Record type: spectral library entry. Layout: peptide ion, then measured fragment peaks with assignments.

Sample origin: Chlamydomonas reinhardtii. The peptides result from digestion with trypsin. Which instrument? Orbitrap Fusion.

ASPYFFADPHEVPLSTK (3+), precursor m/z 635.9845
120.081	8	F immonium
131.081	7	a2
136.076	9	Y immonium
147.113	7	y1
159.076	10	b2
209.883	5	?
233.128	30	internal PY-CO
235.118	14	internal PH
261.123	24	internal PY
276.820	6	?
283.144	9	internal YF-CO
295.143	6	internal FF
311.139	7	internal YF
334.140	5	internal FAD
335.192	9	y3
344.635	5	?
346.484	5	?
408.191	14	internal PYF
455.753	17	y8(2+)
460.745	7	?
481.207	8	internal FFAD
488.222	8	?
495.275	6	y9-H2O(2+)
504.279	100	y9(2+)
545.330	25	y5
558.224	6	?
561.794	6	y10(2+)
583.295	30	y15(3+)
628.821	5	?
630.314	7	parent-NH3(3+)
644.269	5	?
644.396	8	y6
670.845	13	y12(2+)
741.325	23	internal PYFFAD
744.380	34	y13(2+)
751.771	5	?
773.440	12	y7
774.378	6	?
825.914	17	y14(2+)
839.887	6	?
848.764	5	?
874.436	14	y15(2+)
910.500	6	y8
960.421	5	?
980.479	5	?
1007.552	15	y9
1048.698	6	?
1088.360	7	?
1129.176	5	?
1193.024	5	?
1193.614	7	y11
1194.481	5	?
1272.535	5	?
1282.982	5	?
1336.702	5	?
1456.225	6	?
1501.293	6	?
1515.226	7	?
1533.831	5	?
1587.190	5	?
1642.601	5	?
1682.401	5	?
1742.512	6	?
1851.151	6	?
Certainty: 99%